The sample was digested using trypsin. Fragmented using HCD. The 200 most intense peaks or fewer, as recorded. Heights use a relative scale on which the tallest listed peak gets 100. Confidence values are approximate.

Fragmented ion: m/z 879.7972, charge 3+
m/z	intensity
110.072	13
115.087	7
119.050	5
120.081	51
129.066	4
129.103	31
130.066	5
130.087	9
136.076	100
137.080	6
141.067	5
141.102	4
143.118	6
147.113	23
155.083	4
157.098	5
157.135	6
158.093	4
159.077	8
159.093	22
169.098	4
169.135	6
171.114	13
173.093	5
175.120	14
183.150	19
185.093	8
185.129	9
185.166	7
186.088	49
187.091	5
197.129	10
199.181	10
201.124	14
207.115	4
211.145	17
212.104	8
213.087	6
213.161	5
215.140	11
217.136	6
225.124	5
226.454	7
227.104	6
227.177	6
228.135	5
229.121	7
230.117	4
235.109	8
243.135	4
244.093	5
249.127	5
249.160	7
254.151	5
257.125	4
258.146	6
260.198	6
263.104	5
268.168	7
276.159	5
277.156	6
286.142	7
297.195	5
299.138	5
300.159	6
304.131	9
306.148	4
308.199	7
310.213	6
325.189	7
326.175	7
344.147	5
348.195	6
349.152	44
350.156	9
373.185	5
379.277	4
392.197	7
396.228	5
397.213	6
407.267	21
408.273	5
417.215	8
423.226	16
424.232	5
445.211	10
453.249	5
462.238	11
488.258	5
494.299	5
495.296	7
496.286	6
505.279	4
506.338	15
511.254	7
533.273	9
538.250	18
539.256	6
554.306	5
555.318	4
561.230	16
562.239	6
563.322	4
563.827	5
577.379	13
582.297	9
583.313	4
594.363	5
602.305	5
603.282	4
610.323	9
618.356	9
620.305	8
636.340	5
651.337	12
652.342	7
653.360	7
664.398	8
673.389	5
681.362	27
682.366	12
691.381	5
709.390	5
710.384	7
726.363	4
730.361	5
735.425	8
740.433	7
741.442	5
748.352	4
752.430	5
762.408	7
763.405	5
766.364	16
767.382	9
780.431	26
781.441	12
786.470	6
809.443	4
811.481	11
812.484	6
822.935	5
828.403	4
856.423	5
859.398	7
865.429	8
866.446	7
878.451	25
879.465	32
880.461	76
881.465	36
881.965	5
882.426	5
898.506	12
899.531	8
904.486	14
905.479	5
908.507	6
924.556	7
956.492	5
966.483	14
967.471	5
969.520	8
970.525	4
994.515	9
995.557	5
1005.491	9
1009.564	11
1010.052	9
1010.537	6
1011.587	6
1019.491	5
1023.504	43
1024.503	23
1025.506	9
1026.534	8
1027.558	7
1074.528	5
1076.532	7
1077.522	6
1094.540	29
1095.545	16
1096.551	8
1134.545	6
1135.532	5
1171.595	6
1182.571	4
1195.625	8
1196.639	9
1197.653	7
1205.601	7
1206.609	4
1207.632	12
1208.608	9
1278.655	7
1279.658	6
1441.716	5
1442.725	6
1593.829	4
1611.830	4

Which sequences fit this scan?
ANYLASPPLVVAYALAGTVDIDFEK
Certainty: confident, 99%

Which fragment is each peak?
y1 147.113 | y2 276.159 | y3 423.226 | y4 538.250 | y5 651.337 | y5^2 326.175 | y6 766.364 | y7 865.429 | y8 966.483 | y9 1023.504 | y10 1094.540 | y11 1207.632 | y12 1278.655 | y13 1441.716 | y15 1611.830 | b2 186.088 | b3 349.152 | b4 462.238 | b5 533.273 | b6 620.305 | y1-H2O 129.103 | y1-NH3 130.087 | y2-H2O 258.146 | y2-NH3^2 130.066 | y6-H2O 748.352 | y9-H2O 1005.491 | y10-H2O 1076.532 | y15-H2O 1593.829 | b4-NH3 445.211 | b6-NH3 603.282 | a2 158.093 | a5 505.279 | internal AG 129.066 | internal AS-H2O 141.067 | internal VA-CO 143.118 | internal SP-CO 157.098 | internal LA-CO 157.135 | internal AS 159.077 | internal VA 171.114 | internal PL-CO 183.150 | internal SP 185.093 | internal LA 185.129 | internal LV-CO 185.166 | internal TV 201.124 | internal AY-CO 207.115 | internal PL 211.145 | internal AGT-H2O 212.104 | internal LV 213.161 | internal DI 229.121 | internal AGT 230.117 | internal AY 235.109 | internal YL-CO 249.160 | internal DF 263.104 | internal YL 277.156 | internal AYA 306.148 | internal PPL 308.199 | internal PLV 310.213 | internal DID 344.147 | internal YLA 348.195 | internal PPLV 407.267 | internal PPLVV 506.338 | imm(F) 120.081 | imm(Y) 136.076 | imm(Y)+i 137.080 | b2+i 187.091 | b3+i 350.156 | internal PPLV+i 408.273 | y3+i 424.232 | y4+i 539.256 | y5+i 652.342 | y9+i 1024.503 | y9+2i 1025.506 | y10+i 1095.545 | y10+2i 1096.551 | y12+i 1279.658 | y13+i 1442.725

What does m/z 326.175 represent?
m/z 326.175: y5^2, the last 5 residues (IDFEK), charge 2+.

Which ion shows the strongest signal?
The signal at m/z 136.076 corresponds to imm(Y), namely the immonium ion of tyrosine.